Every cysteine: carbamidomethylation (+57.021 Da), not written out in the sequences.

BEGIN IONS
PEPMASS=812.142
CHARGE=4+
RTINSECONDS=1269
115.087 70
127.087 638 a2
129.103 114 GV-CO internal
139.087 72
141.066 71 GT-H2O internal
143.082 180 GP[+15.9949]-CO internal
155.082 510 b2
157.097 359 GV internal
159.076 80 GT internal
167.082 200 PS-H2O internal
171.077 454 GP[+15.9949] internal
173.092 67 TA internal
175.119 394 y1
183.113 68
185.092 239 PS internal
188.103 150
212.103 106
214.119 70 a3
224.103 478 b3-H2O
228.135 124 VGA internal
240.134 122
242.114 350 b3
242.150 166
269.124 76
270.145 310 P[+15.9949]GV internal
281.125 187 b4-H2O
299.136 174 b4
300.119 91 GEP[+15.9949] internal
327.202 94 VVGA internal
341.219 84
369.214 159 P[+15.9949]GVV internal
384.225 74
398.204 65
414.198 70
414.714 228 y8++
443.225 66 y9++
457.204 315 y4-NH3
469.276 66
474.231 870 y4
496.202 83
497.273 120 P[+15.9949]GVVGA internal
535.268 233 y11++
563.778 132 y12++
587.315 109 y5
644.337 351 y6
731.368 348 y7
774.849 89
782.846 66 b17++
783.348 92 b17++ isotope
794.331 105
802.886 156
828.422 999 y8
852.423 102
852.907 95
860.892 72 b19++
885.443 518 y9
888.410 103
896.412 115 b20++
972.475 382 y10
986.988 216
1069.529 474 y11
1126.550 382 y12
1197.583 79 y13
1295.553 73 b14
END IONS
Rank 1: GPSGP[+15.9949]P[+15.9949]GP[+15.9949]DGNKGEP[+15.9949]GVVGAVGTAGPSGPSGLP[+15.9949]GER
Confidence in the match: low
Observed mass: 3244.539 Da

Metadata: Material from Homo sapiens was analysed. Sample conditions: material: anterior tibialis tendon; extract: fascicle (laser capture). The proteins underwent trypsin digestion. The instrument was Q Exactive.